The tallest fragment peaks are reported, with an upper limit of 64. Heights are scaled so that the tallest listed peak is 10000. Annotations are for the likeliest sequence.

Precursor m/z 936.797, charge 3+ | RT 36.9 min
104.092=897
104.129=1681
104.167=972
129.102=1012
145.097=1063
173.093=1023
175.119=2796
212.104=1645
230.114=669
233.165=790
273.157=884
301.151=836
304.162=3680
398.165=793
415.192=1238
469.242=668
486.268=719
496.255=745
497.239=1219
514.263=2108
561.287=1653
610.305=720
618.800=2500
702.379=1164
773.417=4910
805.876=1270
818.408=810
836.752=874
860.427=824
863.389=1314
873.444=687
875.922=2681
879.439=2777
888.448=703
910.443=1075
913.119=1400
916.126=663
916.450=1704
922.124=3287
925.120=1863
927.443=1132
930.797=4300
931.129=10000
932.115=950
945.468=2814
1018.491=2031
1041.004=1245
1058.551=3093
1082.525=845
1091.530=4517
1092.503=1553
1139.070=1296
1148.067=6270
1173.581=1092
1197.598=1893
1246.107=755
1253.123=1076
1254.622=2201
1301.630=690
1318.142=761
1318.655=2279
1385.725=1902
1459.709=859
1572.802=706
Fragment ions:
* 175.119 = y1 +R
* 304.162 = y2 +E
* 702.379 = y6
* 773.417 = y7 +A
* 888.448 = y8 +D
* 945.468 = y9 +G
* 1058.551 = y10 +L
* 1173.581 = y11 +D
* 1301.630 = y12 +Q
* 1459.709 = y14 +SA
* 1572.802 = y15 +L
* 863.389 = y16^2 +D(ca)
* 927.443 = y17^2 +K
* 1041.004 = y19^2 +NI
* 1091.530 = y20^2 +T
* 1148.067 = y21^2 +I
* 1197.598 = y22^2 +V
* 1254.622 = y23^2 +N
* 860.427 = y24^3 +A
* 1318.655 = y25^2 +G
* 879.439 = y25^3
* 913.119 = y26^3 +T
* 173.093 = b2 +AT
* 230.114 = b3 +G
* 301.151 = b4 +A
* 415.192 = b5 +N
* 514.263 = b6 +V
* 618.800 = b12^2
* 818.408 = b16^2
* 875.922 = b17^2 +D
* 1018.491 = b20^2 +LGD
* 1082.525 = b22^2 +AG
* 1139.070 = b23^2 +L
* 1253.123 = b25^2 +VE
* 1246.107 = y23-17^2
* 212.104 = b3-18
* 398.165 = b5-17
* 496.255 = b6-18
* 497.239 = b6-17
* 145.097 = a2
* 273.157 = a4
* 486.268 = a6
* 930.797 = prec-18^3
* 931.129 = prec-17^3
Match: ATGANVITNIKDLSAQDLGDAGLVEER with a calcium ion in place of two protons (+37.947 Da); the site is not settled
Probability correct: 90%
Protein's organism: Methanococcus maripaludis

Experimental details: The study covers Nitratidesulfovibrio vulgaris str. Hildenborough and Methanococcus maripaludis S2. Sample conditions: treatment: monoculture; material: whole cells; medium: CCMA medium, anaerobic, 37 °C; time: stationary phase. Protease used: trypsin. Fragmentation was carried out by HCD, with Orbitrap Exploris 480 as the instrument.